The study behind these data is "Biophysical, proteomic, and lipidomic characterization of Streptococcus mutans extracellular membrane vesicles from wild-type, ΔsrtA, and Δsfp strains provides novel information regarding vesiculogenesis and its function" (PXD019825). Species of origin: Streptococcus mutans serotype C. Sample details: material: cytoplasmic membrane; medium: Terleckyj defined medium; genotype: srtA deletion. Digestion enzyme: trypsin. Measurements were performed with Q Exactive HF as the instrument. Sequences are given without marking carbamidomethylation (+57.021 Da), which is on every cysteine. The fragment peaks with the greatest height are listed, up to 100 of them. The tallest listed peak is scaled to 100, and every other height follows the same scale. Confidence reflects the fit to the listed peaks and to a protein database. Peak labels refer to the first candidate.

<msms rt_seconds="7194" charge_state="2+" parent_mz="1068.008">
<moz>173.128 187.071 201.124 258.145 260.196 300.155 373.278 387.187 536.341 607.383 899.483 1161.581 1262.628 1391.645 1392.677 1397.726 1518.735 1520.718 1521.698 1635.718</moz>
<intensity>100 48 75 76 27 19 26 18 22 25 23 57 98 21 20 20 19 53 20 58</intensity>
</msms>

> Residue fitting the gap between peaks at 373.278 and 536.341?
Here the gap is 163.063, a match for tyrosine (Y) with its residue mass of 163.063.

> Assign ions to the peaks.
{"260.20": "y2 +IK", "373.28": "y3 +L", "536.34": "y4 +Y", "607.38": "y5 +A", "899.48": "y7 +EY", "1161.58": "y9 +FD", "1262.63": "y10 +T", "1520.72": "y12 +EE", "1635.72": "y13 +D", "201.12": "b2 +SL", "258.15": "b3 +G", "387.19": "b4 +E", "173.13": "a2", "187.07": "GE internal", "300.16": "LGE internal"}

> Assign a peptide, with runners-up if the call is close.
SLGELDEETFDEYAYLIK [firm, 99%]